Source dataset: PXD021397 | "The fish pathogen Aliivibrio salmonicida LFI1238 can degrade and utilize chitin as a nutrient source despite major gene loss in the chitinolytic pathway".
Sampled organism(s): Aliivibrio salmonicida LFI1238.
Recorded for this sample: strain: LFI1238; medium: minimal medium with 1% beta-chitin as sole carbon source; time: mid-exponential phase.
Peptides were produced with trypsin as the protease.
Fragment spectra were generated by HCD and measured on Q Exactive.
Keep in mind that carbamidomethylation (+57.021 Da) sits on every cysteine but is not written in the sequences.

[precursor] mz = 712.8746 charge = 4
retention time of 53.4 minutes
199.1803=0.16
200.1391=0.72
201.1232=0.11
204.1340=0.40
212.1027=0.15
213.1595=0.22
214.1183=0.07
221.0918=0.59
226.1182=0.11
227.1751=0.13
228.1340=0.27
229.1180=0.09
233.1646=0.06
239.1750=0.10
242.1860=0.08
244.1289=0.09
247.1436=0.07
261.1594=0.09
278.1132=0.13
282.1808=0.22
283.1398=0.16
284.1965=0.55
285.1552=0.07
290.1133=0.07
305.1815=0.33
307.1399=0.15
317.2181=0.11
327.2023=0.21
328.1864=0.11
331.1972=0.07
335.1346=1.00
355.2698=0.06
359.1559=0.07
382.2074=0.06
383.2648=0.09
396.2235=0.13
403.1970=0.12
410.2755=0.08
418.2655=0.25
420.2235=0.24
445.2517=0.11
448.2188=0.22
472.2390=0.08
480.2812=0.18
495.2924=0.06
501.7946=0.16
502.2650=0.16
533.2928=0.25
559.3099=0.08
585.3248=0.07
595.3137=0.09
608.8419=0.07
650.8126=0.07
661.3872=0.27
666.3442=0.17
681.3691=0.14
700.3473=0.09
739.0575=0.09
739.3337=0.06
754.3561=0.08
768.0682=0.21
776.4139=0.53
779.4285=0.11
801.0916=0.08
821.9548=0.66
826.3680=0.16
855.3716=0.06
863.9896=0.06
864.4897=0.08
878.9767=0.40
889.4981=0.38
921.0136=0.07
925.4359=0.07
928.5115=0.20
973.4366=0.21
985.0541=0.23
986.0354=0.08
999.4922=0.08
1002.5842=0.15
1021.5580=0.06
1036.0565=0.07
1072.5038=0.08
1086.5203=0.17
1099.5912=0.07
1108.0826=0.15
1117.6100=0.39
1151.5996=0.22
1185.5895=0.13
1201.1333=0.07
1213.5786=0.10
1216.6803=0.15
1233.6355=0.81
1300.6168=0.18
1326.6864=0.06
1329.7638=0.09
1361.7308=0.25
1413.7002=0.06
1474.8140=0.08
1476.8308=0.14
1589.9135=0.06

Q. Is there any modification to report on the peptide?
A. No, nothing to report.

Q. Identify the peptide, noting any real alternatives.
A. GYNIVSGSTENHLFLVDLIDKDITGK
Estimated probability: 0.99

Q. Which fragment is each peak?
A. 199.1803 [int(LI-CO)]; 200.1391 [int(NI-CO)]; 201.1232 [y4-NH3(2+)]; 204.1340 [y2]; 213.1595 [int(IV)]; 221.0918 [b2]; 227.1751 [int(LI)]; 228.1340 [int(NI)]; 229.1180 [int(DL)]; 233.1646 [int(LF-CO)]; 244.1289 [int(DK)]; 261.1594 [int(LF)]; 278.1132 [int(YN)]; 305.1815 [y3]; 307.1399 [a3]; 327.2023 [int(NIV)]; 328.1864 [int(LVD)]; 331.1972 [y6(2+)]; 335.1346 [b3]; 359.1559 [int(DKD)]; 418.2655 [y4]; 420.2235 [a4]; 445.2517 [y8(2+)]; 448.2188 [b4]; 472.2390 [int(IDKD)]; 501.7946 [y9(2+)]; 533.2928 [y5]; 559.3099 [y10(2+)]; 608.8419 [y11(2+)]; 661.3872 [y6]; 739.0575 [y20(3+)]; 768.0682 [y21(3+)]; 776.4139 [y7]; 801.0916 [y22(3+)]; 863.9896 [y15(2+)]; 864.4897 [y15(2+) iso1]; 889.4981 [y8]; 921.0136 [y16(2+)]; 1002.5842 [y9]; 1036.0565 [y18(2+)]; 1099.5912 [y10-H2O]; 1108.0826 [y20(2+)]; 1117.6100 [y10]; 1151.5996 [y21(2+)]; 1201.1333 [y22(2+)]; 1216.6803 [y11]; 1329.7638 [y12]; 1476.8308 [y13]; 1589.9135 [y14]
Further peaks fit a co-eluting peptide: AVLVNPAIKPDELLADYLGK, charge 3, m/z 713.74; its peaks: 284.1965 [b3]; 317.2181 [y3]; 383.2648 [b4]; 480.2812 [y4]; 666.3442 [y6]; 779.4285 [y7]; 1021.5580 [y9]; 1233.6355 [y11]; 1361.7308 [y12]; 1474.8140 [y13]